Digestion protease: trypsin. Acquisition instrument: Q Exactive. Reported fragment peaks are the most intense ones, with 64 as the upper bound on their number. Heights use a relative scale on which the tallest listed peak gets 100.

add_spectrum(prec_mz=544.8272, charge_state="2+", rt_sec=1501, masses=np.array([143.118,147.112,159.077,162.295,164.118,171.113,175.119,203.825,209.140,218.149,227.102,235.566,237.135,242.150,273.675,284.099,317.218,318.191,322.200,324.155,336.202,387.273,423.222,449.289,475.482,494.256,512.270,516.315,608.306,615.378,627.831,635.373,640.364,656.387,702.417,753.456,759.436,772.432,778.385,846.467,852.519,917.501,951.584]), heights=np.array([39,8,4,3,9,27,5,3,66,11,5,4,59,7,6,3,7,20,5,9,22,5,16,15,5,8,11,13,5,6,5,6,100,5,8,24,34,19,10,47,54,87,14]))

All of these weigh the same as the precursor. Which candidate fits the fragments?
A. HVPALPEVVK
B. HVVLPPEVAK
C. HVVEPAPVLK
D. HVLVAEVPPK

Answer: B

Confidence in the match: 0.99
Assigned peaks: y1 = 147.112 | a2 = 209.140 | y2 = 218.149 | int PE = 227.102 | b2 = 237.135 | b5^2 = 273.675 | y3 = 317.218 | b3-H2O = 318.191 | b6^2 = 322.200 | int PPE = 324.155 | b3 = 336.202 | int PPEV = 423.222 | b4 = 449.289 | y6 = 640.364 | y7 = 753.456 | b7 = 772.432 | y8 = 852.519 | y9 = 951.584
Further peaks fit a co-eluting peptide: AVASGSVEVIR, 2+, precursor 544.31. Ions: b2 = 171.113 | y1 = 175.119 | b3 = 242.150 | y3 = 387.273 | y4 = 516.315 | y5 = 615.378 | y6 = 702.417 | y7 = 759.436 | y8 = 846.467 | y9 = 917.501